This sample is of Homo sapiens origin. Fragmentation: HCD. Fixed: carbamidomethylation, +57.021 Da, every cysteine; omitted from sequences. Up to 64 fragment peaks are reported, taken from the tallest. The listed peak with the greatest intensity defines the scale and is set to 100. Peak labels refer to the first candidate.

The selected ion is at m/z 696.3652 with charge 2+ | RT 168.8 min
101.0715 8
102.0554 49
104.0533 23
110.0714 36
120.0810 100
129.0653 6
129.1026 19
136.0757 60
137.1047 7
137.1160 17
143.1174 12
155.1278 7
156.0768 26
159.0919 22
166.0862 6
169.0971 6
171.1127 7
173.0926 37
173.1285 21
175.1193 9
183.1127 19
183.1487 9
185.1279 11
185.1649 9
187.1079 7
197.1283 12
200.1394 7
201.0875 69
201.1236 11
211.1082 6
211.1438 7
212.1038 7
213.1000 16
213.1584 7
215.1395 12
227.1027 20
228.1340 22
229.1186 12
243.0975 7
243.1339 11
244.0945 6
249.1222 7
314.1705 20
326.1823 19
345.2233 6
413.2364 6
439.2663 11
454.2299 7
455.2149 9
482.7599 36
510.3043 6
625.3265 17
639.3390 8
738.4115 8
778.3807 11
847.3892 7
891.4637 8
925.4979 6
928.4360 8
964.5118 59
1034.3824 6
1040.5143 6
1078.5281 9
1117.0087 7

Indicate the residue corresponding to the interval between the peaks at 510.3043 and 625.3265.
That is a gap of 115.0222, so it matches aspartate (D) (residue mass 115.0269).

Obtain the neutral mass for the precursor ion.
In daltons, 1390.716, from (m/z − 1.00728) × 2.

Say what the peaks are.
y1+ 156.0768, y2+ 213.1000, y3+ 326.1823, y4+ 439.2663, y5+ 510.3043, y6+ 625.3265, y7+ 738.4115, y9+ 964.5118, y9++ 482.7599, b2+ 201.0875, b3+ 314.1705, a2+ 173.0926, int. LDAL 413.2364, int. ELNP 454.2299, int. PELD 455.2149, int. PELDAL 639.3390, immonium E 102.0554, immonium H 110.0714

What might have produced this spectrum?
AELNPELDALLGH 0.99